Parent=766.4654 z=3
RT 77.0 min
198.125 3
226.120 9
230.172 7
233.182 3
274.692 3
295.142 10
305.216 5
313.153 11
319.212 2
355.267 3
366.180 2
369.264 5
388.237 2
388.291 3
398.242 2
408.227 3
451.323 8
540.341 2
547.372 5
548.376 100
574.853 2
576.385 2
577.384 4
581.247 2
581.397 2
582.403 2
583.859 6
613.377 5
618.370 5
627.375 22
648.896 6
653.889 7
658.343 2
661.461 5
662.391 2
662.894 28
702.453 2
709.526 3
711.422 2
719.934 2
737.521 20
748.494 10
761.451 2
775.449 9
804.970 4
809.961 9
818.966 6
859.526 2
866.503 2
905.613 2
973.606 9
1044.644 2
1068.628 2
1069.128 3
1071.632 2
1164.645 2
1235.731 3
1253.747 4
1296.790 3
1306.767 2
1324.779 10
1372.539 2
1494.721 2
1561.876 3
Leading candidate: (+304.21)-K(+304.21)PASSSSAPQSIPK(+304.21) (confident)
Chemical formula: C83[13C]21H176N20[15N]6O30 | Calculated mass: 2296.3572 Da | Explained intensity: 80% | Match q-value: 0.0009 | Observed mass: 2296.374 Da | Order taken from the database: P2-A3
Annotation: y2 (548.376) | b8++ (662.894) | b7++ (627.375) | b1 (737.521) | int(PQS) (313.153) | y4 (748.494) | int(PQS-H2O) (295.142) | b8 (1324.779) | int(PQ) (226.120) | b11-H2O++ (809.961) | y6 (973.606) | b10++ (775.449) | y1 (451.323) | b8-H2O++ (653.889) | b11++ (818.966) | b6++ (583.859) | b7-H2O++ (618.370) | y3 (661.461) | b1++ (369.264) | intact tag (305.216) | b7 (1253.747) | a8 (1296.790) | y2++ (274.692) | int(PQ-CO) (198.125) | b7-H2O (1235.731) | a1 (709.526) | b12-H2O++ (866.503) | b5++ (540.341) | y5-NH3 (859.526) | y7 (1044.644) | b6-H2O++ (574.853) | b3 (905.613) | b8-H2O (1306.767) | b9++ (711.422)

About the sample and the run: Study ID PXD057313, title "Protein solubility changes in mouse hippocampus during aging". Sample: Mus musculus. Sample details: run type: fraction series; material: hippocampus; fraction: 12. The protease used was trypsin. MS/MS on Orbitrap Exploris 480, fragmentation by HCD.